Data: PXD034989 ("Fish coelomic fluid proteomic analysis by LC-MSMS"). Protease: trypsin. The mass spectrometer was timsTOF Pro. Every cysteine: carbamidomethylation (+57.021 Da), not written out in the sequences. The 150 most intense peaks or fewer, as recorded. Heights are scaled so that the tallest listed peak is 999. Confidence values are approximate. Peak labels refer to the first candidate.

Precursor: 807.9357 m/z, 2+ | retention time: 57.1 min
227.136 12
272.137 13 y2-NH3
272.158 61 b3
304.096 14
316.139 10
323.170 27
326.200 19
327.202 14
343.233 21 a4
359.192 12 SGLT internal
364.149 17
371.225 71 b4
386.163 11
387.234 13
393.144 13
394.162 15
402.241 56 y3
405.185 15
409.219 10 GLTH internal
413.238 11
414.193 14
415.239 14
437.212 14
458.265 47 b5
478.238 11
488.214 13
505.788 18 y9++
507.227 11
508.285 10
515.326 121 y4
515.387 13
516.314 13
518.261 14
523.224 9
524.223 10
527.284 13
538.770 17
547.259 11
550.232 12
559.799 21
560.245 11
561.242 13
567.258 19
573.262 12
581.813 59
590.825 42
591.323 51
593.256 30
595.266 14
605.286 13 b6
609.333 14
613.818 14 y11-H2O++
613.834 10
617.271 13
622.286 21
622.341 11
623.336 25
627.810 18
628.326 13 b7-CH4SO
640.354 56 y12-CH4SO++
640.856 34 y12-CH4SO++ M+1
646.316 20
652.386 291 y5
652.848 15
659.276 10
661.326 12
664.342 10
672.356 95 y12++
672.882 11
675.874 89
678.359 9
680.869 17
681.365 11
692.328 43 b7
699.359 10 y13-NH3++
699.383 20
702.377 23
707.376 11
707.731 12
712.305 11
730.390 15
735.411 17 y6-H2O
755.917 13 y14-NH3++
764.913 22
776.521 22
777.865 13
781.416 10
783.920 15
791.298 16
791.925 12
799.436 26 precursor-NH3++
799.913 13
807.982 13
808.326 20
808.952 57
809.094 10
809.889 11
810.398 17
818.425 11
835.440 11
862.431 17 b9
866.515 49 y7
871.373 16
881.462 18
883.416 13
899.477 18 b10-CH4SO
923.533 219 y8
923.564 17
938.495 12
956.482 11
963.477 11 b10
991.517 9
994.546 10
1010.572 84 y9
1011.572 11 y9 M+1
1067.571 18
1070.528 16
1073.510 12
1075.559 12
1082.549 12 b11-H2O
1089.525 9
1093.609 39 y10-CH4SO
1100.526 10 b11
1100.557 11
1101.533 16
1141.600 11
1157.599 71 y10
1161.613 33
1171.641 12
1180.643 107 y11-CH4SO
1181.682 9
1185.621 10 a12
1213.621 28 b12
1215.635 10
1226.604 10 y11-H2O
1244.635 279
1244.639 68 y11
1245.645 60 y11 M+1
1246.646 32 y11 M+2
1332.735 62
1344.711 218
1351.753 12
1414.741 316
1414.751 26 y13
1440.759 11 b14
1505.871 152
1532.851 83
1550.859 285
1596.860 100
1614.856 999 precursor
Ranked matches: {"SLAVSM[Oxidation]SGLTHILNR": "99%"}
Mods: oxidation on M6; Formula: C68H119N21O22S; Theoretical neutral mass: 1613.8559 Da; Mass error: +0.6 ppm; Matched intensity: 49%; Cleavages seen: 12 of 14; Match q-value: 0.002; Neutral mass: 1613.857 Da; Stretches of unproven order: S1-L2, L13-N14